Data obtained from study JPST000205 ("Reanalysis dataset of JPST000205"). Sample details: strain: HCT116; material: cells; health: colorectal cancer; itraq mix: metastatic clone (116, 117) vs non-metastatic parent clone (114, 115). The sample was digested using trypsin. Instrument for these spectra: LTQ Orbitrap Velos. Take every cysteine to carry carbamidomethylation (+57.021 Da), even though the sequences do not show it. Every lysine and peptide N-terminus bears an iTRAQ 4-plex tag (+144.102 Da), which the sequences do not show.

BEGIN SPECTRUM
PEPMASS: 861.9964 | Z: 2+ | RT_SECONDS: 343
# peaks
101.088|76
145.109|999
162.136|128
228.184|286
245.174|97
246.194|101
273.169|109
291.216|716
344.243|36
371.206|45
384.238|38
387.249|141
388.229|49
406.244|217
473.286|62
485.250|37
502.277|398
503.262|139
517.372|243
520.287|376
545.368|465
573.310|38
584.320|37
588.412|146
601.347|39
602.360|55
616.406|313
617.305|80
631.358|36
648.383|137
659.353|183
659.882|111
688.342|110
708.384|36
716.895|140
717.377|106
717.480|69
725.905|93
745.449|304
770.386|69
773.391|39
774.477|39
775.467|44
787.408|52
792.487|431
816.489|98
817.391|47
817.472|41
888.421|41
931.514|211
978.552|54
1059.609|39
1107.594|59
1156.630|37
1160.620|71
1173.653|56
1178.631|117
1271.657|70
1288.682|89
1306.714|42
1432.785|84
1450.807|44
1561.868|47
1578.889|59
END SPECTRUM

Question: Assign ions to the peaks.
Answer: 291.216 y_1 | 406.244 y_2 | 520.287 y_3 | 792.487 y_4 | 978.552 y_6 | 1107.594 y_7 | 1178.631 y_8 | 273.169 b_1 | 545.368 b_2 | 616.406 b_3 | 745.449 b_4 | 816.489 b_5 | 931.514 b_6 | 602.360 b_7++ | 1432.785 b_9 | 716.895 b_9++ | 388.229 y_2-H2O | 502.277 y_3-H2O | 503.262 y_3-NH3 | 774.477 y_4-H2O | 1160.620 y_8-H2O | 708.384 b_9-NH3++ | 245.174 a_1 | 517.372 a_2 | 588.412 a_3 | 344.243 int KA | 387.249 int KN | 473.286 int KAE | 573.310 int ADKN | 617.305 int DKND | 145.109 intact tag

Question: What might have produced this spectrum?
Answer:
#1 QKAEADKNDK, probability 99%